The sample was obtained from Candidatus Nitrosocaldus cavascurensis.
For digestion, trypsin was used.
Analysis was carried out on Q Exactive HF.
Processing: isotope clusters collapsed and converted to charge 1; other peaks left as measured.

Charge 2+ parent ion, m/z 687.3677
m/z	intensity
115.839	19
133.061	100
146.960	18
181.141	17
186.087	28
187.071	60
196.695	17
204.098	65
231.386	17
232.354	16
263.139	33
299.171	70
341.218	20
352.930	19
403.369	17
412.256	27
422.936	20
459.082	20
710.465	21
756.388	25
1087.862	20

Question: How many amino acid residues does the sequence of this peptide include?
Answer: 13 residues long.

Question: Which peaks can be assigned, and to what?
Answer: 133.06 is y1, 299.17 is b3, 204.10 is y2, 187.07 is y2-NH3, 186.09 is b2, 412.26 is b4, 756.39 is b7

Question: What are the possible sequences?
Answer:
* NAILQTDSTIIAN (confidence 99%)

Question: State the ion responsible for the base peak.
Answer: m/z 133.061 represents y1, namely the last residue (N), charge 1+.

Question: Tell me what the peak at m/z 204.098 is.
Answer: The peak at m/z 204.098 comes from y2, that is, the last 2 residues (AN), charge 1+.

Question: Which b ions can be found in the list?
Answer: b2, b3, b4 and b7.